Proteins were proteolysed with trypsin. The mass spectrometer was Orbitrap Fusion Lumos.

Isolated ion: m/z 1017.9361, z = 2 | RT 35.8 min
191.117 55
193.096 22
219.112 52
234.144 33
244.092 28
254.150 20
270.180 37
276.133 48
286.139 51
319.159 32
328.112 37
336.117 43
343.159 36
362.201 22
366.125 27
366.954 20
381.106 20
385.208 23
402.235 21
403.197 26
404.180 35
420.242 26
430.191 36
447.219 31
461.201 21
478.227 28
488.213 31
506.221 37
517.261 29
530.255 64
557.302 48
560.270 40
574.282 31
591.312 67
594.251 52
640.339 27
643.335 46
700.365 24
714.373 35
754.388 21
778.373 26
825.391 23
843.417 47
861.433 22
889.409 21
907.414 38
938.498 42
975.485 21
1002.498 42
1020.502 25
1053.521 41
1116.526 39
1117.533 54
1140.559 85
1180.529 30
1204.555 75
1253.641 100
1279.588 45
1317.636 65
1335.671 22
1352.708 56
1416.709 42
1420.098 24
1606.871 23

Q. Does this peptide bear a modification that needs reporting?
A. Yes. Present: carbamidomethylation on C9 and oxidation on M14.

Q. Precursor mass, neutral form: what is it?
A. First m/z − 1.00728, then × 2: 2033.858 Da.

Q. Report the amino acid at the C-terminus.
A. K, that is, lysine.

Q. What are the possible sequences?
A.
  FAGADETYC[Carbamidomethyl]IEALM[Oxidation]QDGK - 0.99

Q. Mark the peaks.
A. 319.16 y3 | 447.22 y4 | 594.25 y5 | 778.37 y7 | 907.41 y8 | 1020.50 y9 | 1180.53 y10 | 219.11 b2 | 276.13 b3 | 430.19 y4-NH3 | 530.26 y5-CH4SO | 643.34 y6-CH4SO | 714.37 y7-CH4SO | 843.42 y8-CH4SO | 889.41 y8-H2O | 1116.53 y10-CH4SO | 1279.59 y11-CH4SO | 191.12 a2 | 244.09 internal-GAD | 461.20 internal-EALM[Oxidation]
Probable co-eluting peptide: LGYDGLVISDALNM[Oxidation]HSVSK [z=2] - 234.14 y2 | 420.24 y4 | 506.22 b5 | 557.30 y5 | 1002.50 y9 | 1117.53 y10 | 1204.56 y11 | 1317.64 y12 | 1416.71 y13